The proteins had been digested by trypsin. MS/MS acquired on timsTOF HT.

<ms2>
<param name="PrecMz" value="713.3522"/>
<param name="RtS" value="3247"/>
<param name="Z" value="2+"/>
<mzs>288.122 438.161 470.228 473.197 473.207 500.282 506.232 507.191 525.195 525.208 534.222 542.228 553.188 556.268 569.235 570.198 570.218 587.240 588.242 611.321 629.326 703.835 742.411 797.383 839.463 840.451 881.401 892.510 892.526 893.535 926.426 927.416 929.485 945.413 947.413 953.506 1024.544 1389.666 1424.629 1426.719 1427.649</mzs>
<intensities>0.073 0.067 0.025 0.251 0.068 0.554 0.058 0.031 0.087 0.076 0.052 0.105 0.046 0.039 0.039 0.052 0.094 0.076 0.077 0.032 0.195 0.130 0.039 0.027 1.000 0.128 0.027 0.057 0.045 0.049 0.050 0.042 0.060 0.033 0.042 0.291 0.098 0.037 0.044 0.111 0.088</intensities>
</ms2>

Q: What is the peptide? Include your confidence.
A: SEANANPLEPLDR - high, 99%

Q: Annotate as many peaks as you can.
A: 288.122 is b3, 473.197 is b5, 500.282 is y4, 569.235 is b6-H2O, 570.218 is b6-NH3, 587.240 is b6, 611.321 is y5-H2O, 629.326 is y5, 742.411 is y6, 797.383 is b8, 839.463 is y7, 926.426 is b9, 953.506 is y8, 1024.544 is y9

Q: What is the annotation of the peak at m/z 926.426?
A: m/z 926.426 is b9: the first 9 residues (SEANANPLE), charge 1+.

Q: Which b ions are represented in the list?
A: b3, b5, b6, b8 and b9.

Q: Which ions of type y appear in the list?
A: y4, y5, y6, y7, y8 and y9.